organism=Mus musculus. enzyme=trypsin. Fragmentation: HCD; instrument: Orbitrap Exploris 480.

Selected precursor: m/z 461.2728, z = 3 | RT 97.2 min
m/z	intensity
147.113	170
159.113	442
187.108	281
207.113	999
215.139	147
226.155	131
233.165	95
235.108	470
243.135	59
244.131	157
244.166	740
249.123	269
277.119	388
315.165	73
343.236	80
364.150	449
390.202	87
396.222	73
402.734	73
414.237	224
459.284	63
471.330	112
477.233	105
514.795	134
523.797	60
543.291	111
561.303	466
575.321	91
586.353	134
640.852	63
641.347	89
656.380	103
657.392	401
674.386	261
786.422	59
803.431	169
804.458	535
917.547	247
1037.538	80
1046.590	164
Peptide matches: {"TLHLLTLNLSEK": "very likely"}
Mods: none
Elemental formula: C62H108N16O19
Monoisotopic mass: 1380.7977 Da
Bond coverage: 4 of 11
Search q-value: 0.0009
Taxon: Mus musculus
Measured neutral mass: 1380.797 Da
Stretches of unproven order: T1-L2, H3-L4, T6-E11
What each peak is: y7 (804.458), y8 (917.547), y1 (147.113), b2 (215.139), y7++ (402.734), y8++ (459.284)